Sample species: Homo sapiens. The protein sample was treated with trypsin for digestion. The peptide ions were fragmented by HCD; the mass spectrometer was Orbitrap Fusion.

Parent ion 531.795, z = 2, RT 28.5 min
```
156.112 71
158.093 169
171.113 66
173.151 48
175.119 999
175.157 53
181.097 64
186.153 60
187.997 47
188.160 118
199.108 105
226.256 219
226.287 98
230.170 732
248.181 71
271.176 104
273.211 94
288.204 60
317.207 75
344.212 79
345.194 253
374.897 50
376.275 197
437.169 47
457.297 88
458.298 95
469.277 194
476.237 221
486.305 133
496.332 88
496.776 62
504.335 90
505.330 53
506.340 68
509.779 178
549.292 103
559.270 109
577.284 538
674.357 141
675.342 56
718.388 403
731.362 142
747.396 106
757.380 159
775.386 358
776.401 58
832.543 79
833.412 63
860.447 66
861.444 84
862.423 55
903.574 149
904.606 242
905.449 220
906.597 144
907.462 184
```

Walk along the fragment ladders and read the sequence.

The 2+ precursor ion, m/z 531.795, has neutral mass 1061.575 Da.

y series from the C-terminal end, starting value H2O + H+ (19.018):
y1 175.119: +156.101 = R
y2 288.204: +113.085 = L/I
y4 486.305: +198.101 = a gap consistent with P + T
y6 718.388: +232.083 = a gap consistent with M + T
Between the last y ion and the whole peptide (MH+): 344.19 = D with the terminal +229.16

b fragments, read from the N-terminus, starting with one proton (1.007):
b1 345.194: +344.187 = D with the terminal +229.16
b2 476.237: +131.043 = M
b3 577.284: +101.047 = T
b5 775.386: +198.102 = a gap consistent with P + T
Between the last b ion and the whole peptide (MH+ - H2O): 269.19 = a gap consistent with L/I + R

Putting the steps together: [+229.1629]-DMT(198.102 Da)LR. This is not a full sequence. I and L are not distinguished.

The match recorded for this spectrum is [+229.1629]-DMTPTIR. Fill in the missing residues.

PT weighs 198.100, for the gap of 198.102.
Total: 1061.574 Da calculated, 1061.575 Da from the precursor.

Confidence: 95%
Peak identities:
ion	m/z
y1	175.119
intact tag	230.170
b3	577.284
y6	718.388
b5	775.386
b1	345.194
b2	476.237
y4-NH3	469.277
y1-NH3	158.093
b5-H2O	757.380
y4	486.305
b3-H2O	559.270
internal-TP	199.108
y2-NH3	271.176
a3	549.292
a1	317.207
internal-TP-CO	171.113
internal-TP-H2O	181.097
y2	288.204